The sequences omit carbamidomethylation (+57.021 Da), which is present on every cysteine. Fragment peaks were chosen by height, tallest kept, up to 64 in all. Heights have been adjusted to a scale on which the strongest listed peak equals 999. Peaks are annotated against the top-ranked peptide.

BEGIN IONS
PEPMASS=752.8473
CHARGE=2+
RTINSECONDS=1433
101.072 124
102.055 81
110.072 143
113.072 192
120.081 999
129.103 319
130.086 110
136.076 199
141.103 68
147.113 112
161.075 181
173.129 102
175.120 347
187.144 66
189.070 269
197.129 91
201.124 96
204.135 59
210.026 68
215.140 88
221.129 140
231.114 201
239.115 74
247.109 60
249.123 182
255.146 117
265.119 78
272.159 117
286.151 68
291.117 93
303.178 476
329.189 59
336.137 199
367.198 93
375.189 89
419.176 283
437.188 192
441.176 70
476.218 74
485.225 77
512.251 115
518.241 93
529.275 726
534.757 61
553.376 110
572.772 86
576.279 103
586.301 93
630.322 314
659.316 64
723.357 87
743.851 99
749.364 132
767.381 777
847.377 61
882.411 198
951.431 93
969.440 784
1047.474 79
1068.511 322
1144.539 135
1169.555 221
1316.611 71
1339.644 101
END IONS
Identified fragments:
175.120,y1
303.178,y2
529.275,y4
630.322,y5
767.381,y6
882.411,y7
969.440,y8
485.225,y8^2
1068.511,y9
534.757,y9^2
1169.555,y10
189.070,b2
336.137,b3
437.188,b4
286.151,y2-17
512.251,y4-17
749.364,y6-18
375.189,y6-18^2
951.431,y8-18
476.218,y8-18^2
576.279,y10-18^2
419.176,b4-18
518.241,b5-18
161.075,a2
173.129,internal TV-28
201.124,internal TV
221.129,internal FT-28
231.114,internal FT-18
239.115,internal HT
249.123,internal FT
441.176,internal SDHT
101.072,immonium Q
102.055,immonium E
110.072,immonium H
120.081,immonium F
Candidates, best first:
- GMFTVSDHTPEQR [99%]
Modifications: none; Chemical formula: C63H97N19O22S; Calculated monoisotopic mass: 1503.6776 Da; Matched intensity: 74%; Protein match: Pericentrin (PCNT, O95613); Measured neutral mass: 1503.680 Da

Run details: The sample comes from Homo sapiens. Recorded for this sample: material: purified centrosomes; extract: centrosome fraction; method: nanoLC-MS/MS, Q Exactive. Digestion protease: trypsin. For these spectra the fragmentation method was HCD.